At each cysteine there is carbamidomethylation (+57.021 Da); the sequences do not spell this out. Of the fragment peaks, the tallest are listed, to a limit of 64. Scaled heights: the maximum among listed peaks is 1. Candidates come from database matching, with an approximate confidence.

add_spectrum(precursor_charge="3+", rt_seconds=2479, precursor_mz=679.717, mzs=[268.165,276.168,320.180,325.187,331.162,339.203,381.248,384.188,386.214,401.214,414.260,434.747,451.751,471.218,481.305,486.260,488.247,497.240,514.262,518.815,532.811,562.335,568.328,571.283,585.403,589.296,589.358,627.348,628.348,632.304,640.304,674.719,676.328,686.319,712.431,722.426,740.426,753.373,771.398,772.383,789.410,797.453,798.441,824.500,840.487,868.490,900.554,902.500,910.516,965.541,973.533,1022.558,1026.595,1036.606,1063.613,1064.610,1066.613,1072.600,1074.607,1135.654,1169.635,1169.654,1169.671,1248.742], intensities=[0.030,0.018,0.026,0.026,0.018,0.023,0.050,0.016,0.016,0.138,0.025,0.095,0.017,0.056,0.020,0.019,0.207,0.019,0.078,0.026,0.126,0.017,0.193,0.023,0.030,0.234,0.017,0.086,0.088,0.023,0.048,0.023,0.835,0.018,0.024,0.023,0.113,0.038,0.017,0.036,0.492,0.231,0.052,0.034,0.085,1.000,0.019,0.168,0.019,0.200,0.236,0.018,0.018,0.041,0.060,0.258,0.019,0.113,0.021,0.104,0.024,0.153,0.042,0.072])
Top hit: RVEELIGAPVALLSTSPER
Conf.: very high
Alternative assignments: n/a
Modified residues: none
Molecular formula: C89H153N25O29
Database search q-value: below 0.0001
Protein: Adenylosuccinate synthetase (purA, B8H3C9)
Species: Caulobacter vibrioides
Fragment annotation:
268.165 → int. APV
325.187 → int. GAPV
339.203 → int. IGAP
381.248 → int. PVAL
384.188 → y3-NH3
401.214 → y3
434.747 → b8^2+
451.751 → y8^2+
471.218 → y4-NH3
488.247 → y4
497.240 → b4-NH3
514.262 → b4
532.811 → b10^2+
568.328 → b11^2+
571.283 → y5-H2O
589.296 → y5
627.348 → b5
676.328 → y6
712.431 → a6
722.426 → b6-H2O
740.426 → b6
771.398 → y7-H2O
772.383 → y7-NH3
789.410 → y7
797.453 → b7
868.490 → b8
902.500 → y8
965.541 → b9
973.533 → y9
1064.610 → b10
1072.600 → y10
1135.654 → b11
1169.654 → y11
1248.742 → b12

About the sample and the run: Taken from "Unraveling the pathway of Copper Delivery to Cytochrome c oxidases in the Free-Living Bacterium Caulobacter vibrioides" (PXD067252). Sample from Caulobacter vibrioides NA1000. Sample conditions: strain: NA1000; material: whole cells. The proteins had been digested by trypsin. The measurements were made on timsTOF Pro.